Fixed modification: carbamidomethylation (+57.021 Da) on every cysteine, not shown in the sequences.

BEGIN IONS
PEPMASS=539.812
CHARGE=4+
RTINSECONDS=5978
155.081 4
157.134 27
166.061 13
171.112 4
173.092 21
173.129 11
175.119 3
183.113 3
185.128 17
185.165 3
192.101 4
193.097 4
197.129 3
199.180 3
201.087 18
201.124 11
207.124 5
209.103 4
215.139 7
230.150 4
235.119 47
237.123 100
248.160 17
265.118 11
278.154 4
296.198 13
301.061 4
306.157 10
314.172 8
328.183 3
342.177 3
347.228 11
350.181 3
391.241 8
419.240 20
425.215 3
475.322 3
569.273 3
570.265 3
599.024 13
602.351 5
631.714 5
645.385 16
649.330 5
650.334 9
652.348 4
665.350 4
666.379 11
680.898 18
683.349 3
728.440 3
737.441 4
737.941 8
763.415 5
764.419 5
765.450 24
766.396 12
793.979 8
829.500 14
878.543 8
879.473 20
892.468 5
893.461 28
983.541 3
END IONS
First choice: TYPHAIIAGIDRYPLKVTK
Estimated probability: 0.99
Mods: none | Formula: C101H162N26O26 | Monoisotopic mass: 2155.2154 Da | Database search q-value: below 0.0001 | Neutral mass: 2155.219 Da
Peak annotations:
y(2)	248.160
y(3)	347.228
y(4)	475.322
y(11)²⁺	645.385
y(12)²⁺	680.898
y(13)²⁺	737.441
y(14)²⁺	793.979
y(15)²⁺	829.500
y(16)³⁺	599.024
b(2)	265.118
b(5)	570.265
b(6)	683.349
b(6)²⁺	342.177
y(2)-H2O	230.150
y(13)-H2O²⁺	728.440
a(2)	237.123
PHA internal	306.157
PHAI internal	419.240

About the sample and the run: Organism(s): Caenorhabditis elegans. Conditions of this sample: material: whole animals, neuronal proteins labelled by TurboID; genotype: pan-neuronal pkc-1(A160E) gain of function; pan-neuronal TurboID; time: young adult; extract: streptavidin-enriched proteins, total peptides. The digest was prepared with trypsin. Spectra were recorded on Q Exactive HF using HCD fragmentation.